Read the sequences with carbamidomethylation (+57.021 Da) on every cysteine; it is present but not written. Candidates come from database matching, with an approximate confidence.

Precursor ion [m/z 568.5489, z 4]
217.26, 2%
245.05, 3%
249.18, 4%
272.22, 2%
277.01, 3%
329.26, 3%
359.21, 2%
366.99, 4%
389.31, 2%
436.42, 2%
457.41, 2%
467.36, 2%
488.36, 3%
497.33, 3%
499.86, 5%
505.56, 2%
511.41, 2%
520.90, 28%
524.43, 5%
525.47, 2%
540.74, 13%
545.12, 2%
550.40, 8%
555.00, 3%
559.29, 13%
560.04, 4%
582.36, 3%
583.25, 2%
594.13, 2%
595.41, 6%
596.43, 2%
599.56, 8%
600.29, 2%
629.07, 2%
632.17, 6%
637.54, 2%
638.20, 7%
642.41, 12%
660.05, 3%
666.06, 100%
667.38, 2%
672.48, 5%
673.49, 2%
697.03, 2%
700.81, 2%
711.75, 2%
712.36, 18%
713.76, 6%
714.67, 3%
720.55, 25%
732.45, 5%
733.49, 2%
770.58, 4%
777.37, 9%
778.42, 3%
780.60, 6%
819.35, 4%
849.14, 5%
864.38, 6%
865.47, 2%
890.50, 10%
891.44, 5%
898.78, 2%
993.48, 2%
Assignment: LYAKVHHCVSCAIHAHIVR (confidence 99%)
PTMs: only the fixed ones; Elemental formula: C100H159N33O24S2; Calculated mass: 2270.1677 Da; Cleavages seen: 8 of 18; Precursor neutral mass: 2270.166 Da
Peak assignments:
  666.06 y17+++
  520.90 y13+++
  712.36 b6
  642.41 y16+++
  780.60 y13++
  595.41 y5
  732.45 y6
  849.14 y14++
  524.43 y4
  770.58 b13++
  249.18 a2
  582.36 y10++
  555.00 b9++
  596.43 y5 isotope
  733.49 y6 isotope
  525.47 y4 isotope

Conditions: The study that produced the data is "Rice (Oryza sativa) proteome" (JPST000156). Sample source (organism): Oryza sativa. Proteolysis was carried out with trypsin. The peptides were measured on LTQ Orbitrap. Fragment tolerance: 0.5 m/z.